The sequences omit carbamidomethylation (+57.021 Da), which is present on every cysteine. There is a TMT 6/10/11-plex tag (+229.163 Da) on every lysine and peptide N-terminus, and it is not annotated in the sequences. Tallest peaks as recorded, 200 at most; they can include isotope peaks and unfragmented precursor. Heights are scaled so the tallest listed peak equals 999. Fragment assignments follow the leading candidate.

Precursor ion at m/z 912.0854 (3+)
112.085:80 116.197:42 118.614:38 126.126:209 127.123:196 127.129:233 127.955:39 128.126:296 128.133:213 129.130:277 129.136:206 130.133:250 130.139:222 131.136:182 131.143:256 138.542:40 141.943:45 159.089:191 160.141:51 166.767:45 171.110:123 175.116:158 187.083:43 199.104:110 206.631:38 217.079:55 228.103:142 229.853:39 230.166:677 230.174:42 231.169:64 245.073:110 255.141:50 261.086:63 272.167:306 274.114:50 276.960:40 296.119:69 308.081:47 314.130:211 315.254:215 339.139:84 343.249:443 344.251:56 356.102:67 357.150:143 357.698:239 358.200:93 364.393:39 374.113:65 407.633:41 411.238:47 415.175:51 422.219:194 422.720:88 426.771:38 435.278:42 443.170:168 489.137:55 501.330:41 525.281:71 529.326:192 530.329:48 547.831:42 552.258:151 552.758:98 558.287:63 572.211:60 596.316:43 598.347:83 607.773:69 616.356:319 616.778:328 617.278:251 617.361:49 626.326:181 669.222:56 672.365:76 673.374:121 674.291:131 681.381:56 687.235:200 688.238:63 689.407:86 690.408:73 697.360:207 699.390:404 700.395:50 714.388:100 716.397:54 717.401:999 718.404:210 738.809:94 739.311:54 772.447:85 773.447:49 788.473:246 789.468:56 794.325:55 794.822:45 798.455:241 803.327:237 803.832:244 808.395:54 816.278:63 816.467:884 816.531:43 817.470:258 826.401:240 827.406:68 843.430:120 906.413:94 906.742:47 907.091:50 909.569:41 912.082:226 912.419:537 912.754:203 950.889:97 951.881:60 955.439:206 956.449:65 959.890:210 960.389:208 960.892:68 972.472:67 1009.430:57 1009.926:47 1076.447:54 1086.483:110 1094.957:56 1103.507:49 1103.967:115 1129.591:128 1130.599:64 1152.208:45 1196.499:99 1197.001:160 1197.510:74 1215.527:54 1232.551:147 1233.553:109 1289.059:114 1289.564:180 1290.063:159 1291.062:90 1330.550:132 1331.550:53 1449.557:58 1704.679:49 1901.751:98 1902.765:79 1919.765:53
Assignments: 175.116 y1 +R, 272.167 y2 +P, 714.388 y6, 357.698 y6++, 843.430 y7 +E, 422.219 y7++, 972.472 y8 +E, 1103.507 y9 +M, 552.258 y9++, 1232.551 y10 +E, 616.778 y10++, 674.291 y11++ +D, 738.809 y12++ +E, 803.327 y13++ +E, 959.890 y16++ +PTD, 1009.430 y17++ +V, 1196.499 y20++ +WST, 343.249 b1 +I, 529.326 b2 +W, 616.356 b3 +S, 717.401 b4 +T, 816.467 b5 +V, 1129.591 b8 +PTD, 255.141 y2-NH3, 411.238 y3-NH3, 525.281 y4-NH3, 626.326 y5-NH3, 697.360 y6-NH3, 826.401 y7-NH3, 955.439 y8-NH3, 1086.483 y9-NH3, 1215.527 y10-NH3, 607.773 y10-H2O++, 1330.550 y11-NH3, 794.325 y13-H2O++, 1901.751 y16-NH3, 950.889 y16-H2O++, 1094.957 y19-NH3++, 598.347 b3-H2O, 699.390 b4-H2O, 798.455 b5-H2O, 315.254 a1, 501.330 a2, 689.407 a4, 788.473 a5, 906.413 precursor-NH3+++, 912.082 precursor+++, 171.110 PT-CO internal, 199.104 PT internal, 217.079 TD internal, 245.073 DE internal, 261.086 EM internal, 274.114 WS internal, 296.119 PTD-H2O internal, 314.130 PTD internal, 356.102 DEE-H2O internal, 374.113 DEE internal, 443.170 PTDE internal, 489.137 DEED internal, 572.211 PTDEE internal, 687.235 PTDEED internal, 112.085 immonium R-NH3, 159.089 immonium W, 230.166 cleaved tag, 126.126 reporter, 127.123 reporter, 127.129 reporter, 128.126 reporter, 128.133 reporter, 129.130 reporter, 129.136 reporter, 130.133 reporter, 130.139 reporter, 131.136 reporter, 131.143 reporter, 231.169 cleaved tag isotope, 344.251 b1 isotope, 358.200 y6++ isotope, 422.720 y7++ isotope, 530.329 b2 isotope, 552.758 y9++ isotope, 617.278 y10++ isotope, 617.361 b3 isotope, 688.238 PTDEED internal isotope, 690.408 a4 isotope, 700.395 b4-H2O isotope, 718.404 b4 isotope, 739.311 y12++ isotope, 794.822 y13-H2O++ isotope, 803.832 y13++ isotope, 817.470 b5 isotope, 827.406 y7-NH3 isotope, 906.742 precursor-NH3+++ isotope, 912.419 precursor+++ isotope, 912.754 precursor+++ 2nd isotope, 956.449 y8-NH3 isotope, 960.389 y16++ isotope, 960.892 y16++ 2nd isotope, 1009.926 y17++ isotope, 1130.599 b8 isotope, 1197.001 y20++ isotope, 1197.510 y20++ 2nd isotope, 1233.553 y10 isotope, 1331.550 y11-NH3 isotope, 1902.765 y16-NH3 isotope
Putative peptide: IWSTVPTDEEDEMEEATNRPR
Conf.: secure
PTMs: only the fixed ones | Chemical formula: C112[13C]4H181N30[15N]O43S | Theoretical neutral mass: 2733.2755 Da | Error: -15.0 ppm | Share of listed intensity explained: 85% | Bonds covered: 15 of 20 | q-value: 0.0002 | From protein: Ribosome biogenesis protein WDR12 (Wdr12, Q9JJA4) | Species: Mus musculus | Order taken from the database: P6-D8, A16-R19

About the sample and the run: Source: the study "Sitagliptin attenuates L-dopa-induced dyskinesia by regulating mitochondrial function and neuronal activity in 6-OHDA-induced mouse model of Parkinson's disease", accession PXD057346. Organism of origin: Mus musculus. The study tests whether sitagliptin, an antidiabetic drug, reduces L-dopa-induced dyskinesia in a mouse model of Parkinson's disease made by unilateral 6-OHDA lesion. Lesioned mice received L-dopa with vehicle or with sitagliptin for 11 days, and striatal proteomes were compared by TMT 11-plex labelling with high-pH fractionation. Sample details: run type: fraction series; material: striatum; mixed conditions: vehicle + L-dopa and sitagliptin + L-dopa; fraction: fraction 03. The enzyme used for digestion was trypsin. Which instrument and fragmentation? Orbitrap Exploris 240 and HCD.